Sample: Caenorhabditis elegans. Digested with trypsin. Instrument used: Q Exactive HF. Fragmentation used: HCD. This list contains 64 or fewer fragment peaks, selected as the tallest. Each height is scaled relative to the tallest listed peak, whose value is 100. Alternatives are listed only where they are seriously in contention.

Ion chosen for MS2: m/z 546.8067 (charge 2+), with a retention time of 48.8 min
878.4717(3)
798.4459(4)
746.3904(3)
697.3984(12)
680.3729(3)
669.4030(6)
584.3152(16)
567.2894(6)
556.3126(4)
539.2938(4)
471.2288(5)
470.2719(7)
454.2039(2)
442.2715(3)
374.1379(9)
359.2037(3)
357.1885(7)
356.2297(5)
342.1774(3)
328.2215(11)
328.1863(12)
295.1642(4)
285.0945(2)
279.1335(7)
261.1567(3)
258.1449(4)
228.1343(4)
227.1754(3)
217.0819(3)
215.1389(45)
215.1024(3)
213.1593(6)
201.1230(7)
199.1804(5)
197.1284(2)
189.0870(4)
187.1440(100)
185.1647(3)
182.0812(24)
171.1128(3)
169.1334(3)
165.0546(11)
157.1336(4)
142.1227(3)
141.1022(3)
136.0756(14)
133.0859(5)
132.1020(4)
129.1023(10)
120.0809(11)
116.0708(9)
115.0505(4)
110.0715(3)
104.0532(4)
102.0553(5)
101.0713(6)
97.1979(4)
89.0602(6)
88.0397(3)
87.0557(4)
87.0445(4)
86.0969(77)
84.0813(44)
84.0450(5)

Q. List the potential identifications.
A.
* TIINNK[GG]IY, probability 99%

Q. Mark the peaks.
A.
m/z 187.1440: a2
m/z 86.0969: L/I immonium
m/z 215.1389: b2
m/z 182.0812: y1
m/z 584.3152: int(INNK[GG])
m/z 136.0756: Y immonium
m/z 328.2215: b3
m/z 357.1885: int(NK[GG])
m/z 470.2719: int(NK[GG]I)
m/z 356.2297: int(K[GG]I)
m/z 471.2288: int(NNK[GG])
m/z 199.1804: int(II-CO)
m/z 228.1343: int(IN)
m/z 798.4459: b6
m/z 295.1642: y2
m/z 556.3126: b5
m/z 87.0557: N immonium
m/z 227.1754: int(II)
m/z 442.2715: b4
m/z 342.1774: int(INN)
m/z 878.4717: y6
m/z 197.1284: b2-H2O

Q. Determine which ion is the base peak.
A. m/z 187.1440 represents a2, namely the first 2 residues (TI), charge 1+, minus CO.

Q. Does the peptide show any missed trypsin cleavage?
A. Zero missed sites.